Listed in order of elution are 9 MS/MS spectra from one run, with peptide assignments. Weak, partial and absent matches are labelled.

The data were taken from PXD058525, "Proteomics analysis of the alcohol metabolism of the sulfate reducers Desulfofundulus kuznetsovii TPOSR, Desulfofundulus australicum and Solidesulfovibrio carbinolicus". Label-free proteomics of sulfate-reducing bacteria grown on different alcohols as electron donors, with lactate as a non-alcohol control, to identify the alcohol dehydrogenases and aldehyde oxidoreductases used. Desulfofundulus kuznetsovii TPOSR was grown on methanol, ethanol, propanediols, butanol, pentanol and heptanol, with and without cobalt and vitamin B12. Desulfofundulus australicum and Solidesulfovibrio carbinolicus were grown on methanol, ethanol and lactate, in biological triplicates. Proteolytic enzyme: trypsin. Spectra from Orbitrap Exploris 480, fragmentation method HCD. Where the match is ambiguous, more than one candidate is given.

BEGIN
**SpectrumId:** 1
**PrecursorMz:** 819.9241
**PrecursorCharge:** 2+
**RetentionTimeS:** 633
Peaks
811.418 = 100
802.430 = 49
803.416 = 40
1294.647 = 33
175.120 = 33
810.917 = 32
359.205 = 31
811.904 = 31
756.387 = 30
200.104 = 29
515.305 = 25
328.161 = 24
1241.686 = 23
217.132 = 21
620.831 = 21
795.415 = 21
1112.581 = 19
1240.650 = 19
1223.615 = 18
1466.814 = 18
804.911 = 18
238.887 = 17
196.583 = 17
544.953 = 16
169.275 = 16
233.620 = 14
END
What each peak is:
175.120 y(1)+ +R
359.205 y(3)+ +PS
515.305 y(4)+ +R
1112.581 y(11)+
1240.650 y(13)+ +GA
620.831 y(13)++
200.104 b(3)+ +GAA
328.161 b(4)+ +Q
795.415 y(7)-NH3+
1223.615 y(13)-NH3+
1294.647 y(14)-NH3+
810.917 p-H2O++
811.418 p-NH3++
Plausible peptides:
* GAAQAGAASAAPAERPSR (fairly high)
Modifications: none | Formula: C66H111N25O24 | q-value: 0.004

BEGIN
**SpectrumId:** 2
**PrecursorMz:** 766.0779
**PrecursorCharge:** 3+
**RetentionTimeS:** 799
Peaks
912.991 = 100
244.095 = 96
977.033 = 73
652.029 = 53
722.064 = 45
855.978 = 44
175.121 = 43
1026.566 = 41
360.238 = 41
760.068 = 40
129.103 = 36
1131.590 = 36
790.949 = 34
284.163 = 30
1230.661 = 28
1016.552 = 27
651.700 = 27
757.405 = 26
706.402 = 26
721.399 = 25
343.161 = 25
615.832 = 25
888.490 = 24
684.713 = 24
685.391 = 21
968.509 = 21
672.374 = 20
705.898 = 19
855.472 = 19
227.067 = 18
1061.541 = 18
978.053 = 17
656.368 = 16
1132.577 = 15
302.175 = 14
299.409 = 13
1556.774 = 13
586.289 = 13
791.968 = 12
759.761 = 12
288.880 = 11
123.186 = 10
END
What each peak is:
175.121 y(1)+ +R
360.238 y(3)+ +GK
656.368 y(12)++
705.898 y(13)++ +V
790.949 y(15)++ +GI
855.472 y(16)++ +E
912.991 y(17)++ +D
977.033 y(18)++ +K
1026.566 y(19)++ +V
684.713 y(19)+++
244.095 b(2)+ +DQ
343.161 b(3)+ +V
586.289 b(5)+ +KD
968.509 b(18)++
227.067 b(2)-NH3+
760.068 p-NH3+++
706.402 y(13)++ isotope
855.978 y(16)++ isotope
Plausible peptides:
* DQVKDEGIVIQRPGTSPDGKR as its M+1 isotope (fairly high)
Modifications: none | Formula: C96H163N31O34 | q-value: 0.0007

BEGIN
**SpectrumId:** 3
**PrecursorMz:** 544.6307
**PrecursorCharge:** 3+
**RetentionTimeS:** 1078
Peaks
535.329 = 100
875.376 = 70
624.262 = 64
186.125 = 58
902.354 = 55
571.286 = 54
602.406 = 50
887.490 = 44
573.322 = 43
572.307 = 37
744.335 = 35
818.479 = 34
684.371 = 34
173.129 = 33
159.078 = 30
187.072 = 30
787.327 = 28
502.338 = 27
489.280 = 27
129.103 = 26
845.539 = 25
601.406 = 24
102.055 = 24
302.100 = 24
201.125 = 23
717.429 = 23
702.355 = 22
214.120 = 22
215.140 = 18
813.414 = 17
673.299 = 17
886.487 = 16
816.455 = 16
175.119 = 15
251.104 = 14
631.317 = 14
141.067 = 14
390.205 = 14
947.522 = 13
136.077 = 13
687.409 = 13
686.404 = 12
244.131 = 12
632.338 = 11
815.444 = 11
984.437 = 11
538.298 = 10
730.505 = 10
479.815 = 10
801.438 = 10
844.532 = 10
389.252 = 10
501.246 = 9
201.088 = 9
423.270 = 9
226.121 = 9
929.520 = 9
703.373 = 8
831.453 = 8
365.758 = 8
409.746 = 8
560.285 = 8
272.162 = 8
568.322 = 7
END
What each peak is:
602.406 y(5)+
717.429 y(6)+ +D
818.479 y(7)+ +T
409.746 y(7)++
947.522 y(8)+ +E
571.286 b(5)+
684.371 b(6)+ +I
813.414 b(7)+ +E
129.103 y(1)-H2O+
538.298 p-H2O+++
102.055 immonium E
Plausible peptides:
* RLDGEIETDSVRLK as its M+1 isotope (medium)

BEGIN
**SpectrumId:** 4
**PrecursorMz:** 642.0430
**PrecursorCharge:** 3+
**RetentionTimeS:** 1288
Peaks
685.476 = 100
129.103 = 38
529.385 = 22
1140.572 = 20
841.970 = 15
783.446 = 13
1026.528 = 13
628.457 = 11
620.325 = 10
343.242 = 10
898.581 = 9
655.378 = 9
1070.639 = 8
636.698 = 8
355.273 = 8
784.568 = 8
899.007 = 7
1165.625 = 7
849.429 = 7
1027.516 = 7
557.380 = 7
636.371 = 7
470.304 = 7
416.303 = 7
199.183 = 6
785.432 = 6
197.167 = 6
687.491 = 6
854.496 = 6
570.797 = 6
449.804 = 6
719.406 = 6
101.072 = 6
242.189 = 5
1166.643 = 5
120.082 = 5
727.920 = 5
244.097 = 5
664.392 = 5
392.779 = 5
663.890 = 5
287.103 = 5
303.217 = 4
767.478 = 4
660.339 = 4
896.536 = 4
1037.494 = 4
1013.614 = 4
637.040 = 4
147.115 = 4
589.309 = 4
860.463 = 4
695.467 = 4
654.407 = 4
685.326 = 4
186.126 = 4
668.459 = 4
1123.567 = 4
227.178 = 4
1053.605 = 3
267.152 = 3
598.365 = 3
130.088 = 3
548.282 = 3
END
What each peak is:
147.115 y(1)+ +K
529.385 y(5)+
685.476 y(6)+ +R
343.242 y(6)++
392.779 y(7)++ +V
898.581 y(8)+ +N
449.804 y(8)++
1026.528 b(9)+
1140.572 b(10)+ +N
570.797 b(10)++
620.325 b(11)++ +V
783.446 b(14)++ +RVA
129.103 y(1)-H2O+
130.088 y(1)-NH3+
668.459 y(6)-NH3+
1123.567 b(10)-NH3+
636.371 p-NH3+++
120.082 immonium F
Plausible peptides:
* LFDHLSALENVRVALVK (very low)

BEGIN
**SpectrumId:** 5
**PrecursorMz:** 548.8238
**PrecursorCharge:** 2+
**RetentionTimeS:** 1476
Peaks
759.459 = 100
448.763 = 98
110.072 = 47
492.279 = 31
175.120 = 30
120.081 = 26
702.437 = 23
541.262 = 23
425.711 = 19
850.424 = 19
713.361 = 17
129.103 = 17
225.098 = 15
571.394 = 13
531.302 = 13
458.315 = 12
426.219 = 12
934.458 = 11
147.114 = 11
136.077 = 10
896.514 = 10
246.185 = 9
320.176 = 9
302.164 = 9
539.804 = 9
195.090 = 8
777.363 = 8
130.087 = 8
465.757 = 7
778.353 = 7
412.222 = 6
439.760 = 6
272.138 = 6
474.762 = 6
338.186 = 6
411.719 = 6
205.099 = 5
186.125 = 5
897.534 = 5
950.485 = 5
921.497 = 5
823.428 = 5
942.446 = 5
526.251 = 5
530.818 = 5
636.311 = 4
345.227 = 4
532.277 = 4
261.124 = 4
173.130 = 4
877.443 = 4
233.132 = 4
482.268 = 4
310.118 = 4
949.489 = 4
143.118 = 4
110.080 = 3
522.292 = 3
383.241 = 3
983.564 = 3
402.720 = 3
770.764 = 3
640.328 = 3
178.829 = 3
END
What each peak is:
175.120 y(1)+ +R
345.227 y(3)+ +AV
458.315 y(4)+ +L
571.394 y(5)+ +I
702.437 y(6)+ +M
759.459 y(7)+ +G
896.514 y(8)+ +H
448.763 y(8)++
983.564 y(9)+ +S
492.279 y(9)++
338.186 b(3)+ +LSH
526.251 b(5)+ +GM
412.222 b(8)++ +ILA
320.176 b(3)-H2O+
173.130 a(2)+
195.090 int. HG
225.098 int. SH
110.072 immonium H
Plausible peptides:
* LSHGMILAVR (high)
Modifications: none | Formula: C48H85N15O12S | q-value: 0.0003

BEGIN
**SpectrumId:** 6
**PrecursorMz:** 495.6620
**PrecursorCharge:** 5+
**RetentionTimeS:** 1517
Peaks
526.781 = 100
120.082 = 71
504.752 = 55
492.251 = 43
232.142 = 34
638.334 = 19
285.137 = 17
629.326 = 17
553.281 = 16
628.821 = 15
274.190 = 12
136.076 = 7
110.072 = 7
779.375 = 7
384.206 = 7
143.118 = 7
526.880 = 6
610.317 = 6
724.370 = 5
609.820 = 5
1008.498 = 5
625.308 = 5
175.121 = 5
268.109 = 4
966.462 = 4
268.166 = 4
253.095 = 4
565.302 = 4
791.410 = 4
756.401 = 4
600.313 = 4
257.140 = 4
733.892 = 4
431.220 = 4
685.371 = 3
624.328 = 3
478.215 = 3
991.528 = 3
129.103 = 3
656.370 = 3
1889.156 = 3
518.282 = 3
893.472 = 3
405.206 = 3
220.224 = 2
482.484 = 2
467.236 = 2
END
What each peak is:
175.121 y(1)+ +R
274.190 y(2)+ +V
629.326 y(5)+ +PEE
526.781 y(9)++
600.313 y(10)++ +F
628.821 y(11)++ +G
685.371 y(12)++ +L
733.892 y(13)++ +P
791.410 y(14)++ +D
285.137 b(2)+ +FH
384.206 b(3)+ +V
756.401 b(7)+
893.472 b(8)+ +H
1008.498 b(9)+ +D
504.752 b(9)++
553.281 b(10)++ +P
609.820 b(11)++ +L
638.334 b(12)++ +G
257.140 a(2)+
492.251 p-NH3^5
253.095 int. HD
268.166 int. PLG
110.072 immonium H
120.082 immonium F
610.317 b(11)++ isotope
Plausible peptides:
* FHVTGLTHDPLGFPT[-18.0106]SRPEEVR (low)
* FHVTGLTHDPLGFPTS[-18.0106]RPEEVR (very low)
These differ only in where the modification sits.

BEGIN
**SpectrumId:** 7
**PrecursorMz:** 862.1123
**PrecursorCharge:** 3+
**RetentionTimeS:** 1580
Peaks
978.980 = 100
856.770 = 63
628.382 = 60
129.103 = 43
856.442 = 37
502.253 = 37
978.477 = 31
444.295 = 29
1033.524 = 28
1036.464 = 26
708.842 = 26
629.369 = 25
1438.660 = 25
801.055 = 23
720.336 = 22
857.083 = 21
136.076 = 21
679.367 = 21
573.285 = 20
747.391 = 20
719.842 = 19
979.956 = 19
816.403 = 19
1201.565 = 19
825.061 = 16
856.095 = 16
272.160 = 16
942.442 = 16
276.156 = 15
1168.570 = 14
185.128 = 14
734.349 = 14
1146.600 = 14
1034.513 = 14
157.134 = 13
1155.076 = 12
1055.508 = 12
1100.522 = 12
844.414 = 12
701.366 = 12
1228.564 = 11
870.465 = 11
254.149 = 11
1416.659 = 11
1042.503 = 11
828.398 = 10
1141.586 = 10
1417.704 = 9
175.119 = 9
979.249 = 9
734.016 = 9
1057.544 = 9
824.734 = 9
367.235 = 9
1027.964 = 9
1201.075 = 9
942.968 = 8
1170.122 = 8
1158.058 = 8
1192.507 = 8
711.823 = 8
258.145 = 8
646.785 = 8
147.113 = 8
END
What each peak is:
147.113 y(1)+ +K
276.156 y(2)+ +E
502.253 y(4)+ +PE
573.285 y(5)+ +A
701.366 y(6)+ +K
816.403 y(7)+ +D
1057.544 y(9)+ +QI
1438.660 y(12)+ +PFD[+21.9819]
719.842 y(12)++
1036.464 y(18)++
1100.522 y(19)++ +K
185.128 b(2)+ +LA
272.160 b(3)+ +S
870.465 b(9)+
1033.524 b(10)+ +Y
1146.600 b(11)+ +I
828.398 b(15)++
1155.076 b(21)++
129.103 y(1)-H2O+
258.145 y(2)-H2O+
942.442 y(16)-NH3++
1027.964 y(18)-NH3++
254.149 b(3)-H2O+
367.235 b(4)-H2O+
157.134 a(2)+
856.095 p-H2O+++
136.076 immonium Y
Plausible peptides:
* LASLKGNGEYIPFDQIDKAPEEK with a sodium ion in place of a proton (+21.982 Da); the site is not settled (fairly high)

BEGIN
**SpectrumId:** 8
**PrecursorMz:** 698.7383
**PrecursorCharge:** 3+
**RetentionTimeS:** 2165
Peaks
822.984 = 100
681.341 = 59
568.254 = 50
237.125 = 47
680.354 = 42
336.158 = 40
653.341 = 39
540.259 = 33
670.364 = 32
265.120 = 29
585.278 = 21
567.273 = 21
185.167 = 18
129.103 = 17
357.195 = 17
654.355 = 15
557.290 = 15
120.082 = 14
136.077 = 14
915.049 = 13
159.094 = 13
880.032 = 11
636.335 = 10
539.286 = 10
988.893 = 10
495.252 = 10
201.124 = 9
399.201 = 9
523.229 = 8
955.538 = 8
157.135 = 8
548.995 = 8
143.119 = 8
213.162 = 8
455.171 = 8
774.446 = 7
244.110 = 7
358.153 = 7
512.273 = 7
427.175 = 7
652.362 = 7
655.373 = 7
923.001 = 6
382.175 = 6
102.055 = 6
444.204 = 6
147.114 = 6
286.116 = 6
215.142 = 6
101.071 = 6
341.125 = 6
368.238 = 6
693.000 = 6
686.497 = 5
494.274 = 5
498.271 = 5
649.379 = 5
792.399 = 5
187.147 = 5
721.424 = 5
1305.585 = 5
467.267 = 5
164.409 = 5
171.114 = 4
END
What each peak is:
147.114 y(1)+ +K
498.271 y(4)+ +FFG
822.984 y(14)++
915.049 y(16)++ +AI
265.120 b(2)+ +TY
336.158 b(3)+ +A
129.103 y(1)-H2O+
237.125 a(2)+
120.082 immonium F
136.077 immonium Y
Plausible peptides:
* TYAIPPDVIRDKLLFFGK as its M+1 isotope (fairly high)
Modifications: none | Formula: C101H157N23O25 | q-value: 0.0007

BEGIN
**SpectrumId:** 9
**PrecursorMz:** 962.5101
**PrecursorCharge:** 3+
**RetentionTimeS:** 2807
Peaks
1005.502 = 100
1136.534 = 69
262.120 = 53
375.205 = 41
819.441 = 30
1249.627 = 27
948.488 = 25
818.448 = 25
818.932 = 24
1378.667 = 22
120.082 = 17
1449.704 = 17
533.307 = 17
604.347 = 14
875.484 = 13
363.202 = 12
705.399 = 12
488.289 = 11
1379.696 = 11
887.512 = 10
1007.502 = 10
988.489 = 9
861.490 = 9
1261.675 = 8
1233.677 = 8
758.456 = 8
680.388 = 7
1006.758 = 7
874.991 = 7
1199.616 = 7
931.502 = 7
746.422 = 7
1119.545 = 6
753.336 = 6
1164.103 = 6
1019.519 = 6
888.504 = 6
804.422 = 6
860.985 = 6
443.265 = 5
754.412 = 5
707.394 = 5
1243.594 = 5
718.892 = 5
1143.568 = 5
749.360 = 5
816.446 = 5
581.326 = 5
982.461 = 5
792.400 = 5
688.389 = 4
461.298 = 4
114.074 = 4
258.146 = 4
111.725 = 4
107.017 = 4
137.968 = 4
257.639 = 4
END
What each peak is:
363.202 y(3)+ +STR
533.307 y(5)+ +GL
604.347 y(6)+ +A
705.399 y(7)+ +T
819.441 y(8)+ +N
948.488 y(9)+ +E
1005.502 y(10)+ +G
1136.534 y(11)+ +M
1249.627 y(12)+ +I
1378.667 y(13)+ +E
1449.704 y(14)+ +A
262.120 b(2)+ +FN
375.205 b(3)+ +L
488.289 b(4)+ +I
758.456 b(7)+ +AKA
887.512 b(8)+ +E
1233.677 b(11)+ +KFA
818.448 b(15)++
874.991 b(16)++ +I
1261.675 b(24)++
258.146 y(5)-H2O++
988.489 y(10)-NH3+
931.502 b(17)-H2O++
120.082 immonium F
Plausible peptides:
* FNLIAKAEKFAAMAEIMGENTAGLSTR as its M+1 isotope (fairly high)
Modifications: none | Formula: C126H206N34O39S2 | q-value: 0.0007